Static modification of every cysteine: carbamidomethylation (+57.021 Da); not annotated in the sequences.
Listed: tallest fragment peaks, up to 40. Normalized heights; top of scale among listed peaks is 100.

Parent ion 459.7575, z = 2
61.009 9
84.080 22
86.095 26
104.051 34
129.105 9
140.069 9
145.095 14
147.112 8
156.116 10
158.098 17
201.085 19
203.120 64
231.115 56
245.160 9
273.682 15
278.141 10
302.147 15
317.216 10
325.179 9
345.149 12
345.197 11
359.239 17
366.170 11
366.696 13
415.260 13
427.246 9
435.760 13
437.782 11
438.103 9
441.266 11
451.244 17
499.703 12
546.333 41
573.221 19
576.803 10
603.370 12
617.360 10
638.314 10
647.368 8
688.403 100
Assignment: MVAEK(+43.01)LGK
Estimated probability: 0.90
Modified residues: carbamylation on K5
Formula: C39H71N11O12S
Calculated mass: 917.5004 Da
Backbone bonds with an ion: 4 of 7
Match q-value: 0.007
Observed mass: 917.500 Da
Order taken from the database: M1-V2, E4-K5, L6-G7
Peak assignments:
84.080  immonium K-NH3
86.095  immonium L/I
104.051  immonium M
147.112  y(1)
201.085  int AE
203.120  a(2)
231.115  b(2)
317.216  y(3)
451.244  precursor-NH3++
617.360  y(5)
688.403  y(6)

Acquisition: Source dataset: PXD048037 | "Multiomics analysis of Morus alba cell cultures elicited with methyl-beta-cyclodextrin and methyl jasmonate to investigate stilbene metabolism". Organism of origin: Morus alba. Experimental condition: material: suspension culture cells; extract: total protein, phenol extraction, tryptic digest. The sample was digested using trypsin. Fragmentation was carried out by CID, with 6550 iFunnel Q-TOF LC/MS as the instrument.